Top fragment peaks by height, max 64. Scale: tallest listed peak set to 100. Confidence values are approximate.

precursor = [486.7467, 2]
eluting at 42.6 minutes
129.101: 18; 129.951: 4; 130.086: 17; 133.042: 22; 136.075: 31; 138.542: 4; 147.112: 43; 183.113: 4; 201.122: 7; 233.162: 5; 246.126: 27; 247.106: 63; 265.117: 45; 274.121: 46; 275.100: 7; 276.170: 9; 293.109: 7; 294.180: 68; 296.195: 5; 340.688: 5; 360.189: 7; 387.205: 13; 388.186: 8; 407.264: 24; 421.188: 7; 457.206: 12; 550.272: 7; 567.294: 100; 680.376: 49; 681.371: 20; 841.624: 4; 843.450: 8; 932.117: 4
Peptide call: EYIC[Carbamidomethyl]IFK
Estimated probability: 99%
Mass error: +0.2 ppm
Explained intensity: 79%
Protein: Putative H/ACA ribonucleoprotein complex subunit 4 (dkc-1, O17919)
Location: 140-146
Species: Caenorhabditis elegans
Precursor neutral mass: 971.479 Da
Interpreted peaks: 567.294 (y4), 294.180 (y2), 680.376 (y5), 274.121 (IC[Carbamidomethyl] internal), 265.117 (a2), 147.112 (y1), 136.075 (immonium Y), 246.126 (IC[Carbamidomethyl]-CO internal), 407.264 (y3), 133.042 (immonium C(cam)), 129.101 (y1-H2O), 130.086 (y1-NH3), 387.205 (IC[Carbamidomethyl]I internal), 276.170 (y2-H2O), 388.186 (b3-H2O), 421.188 (C[Carbamidomethyl]IF internal), 275.100 (b2-H2O), 293.109 (b2), 550.272 (y4-NH3), 340.688 (y5++)

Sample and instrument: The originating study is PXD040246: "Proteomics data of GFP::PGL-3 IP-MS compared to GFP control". Taxonomy: Caenorhabditis elegans. The sample: material: embryos; treatment: heat stress (26 °C); extract: GFP-Trap immunoprecipitation. Proteins were digested with trypsin. The instrument in this experiment was Orbitrap Exploris 480; ions were fragmented by HCD.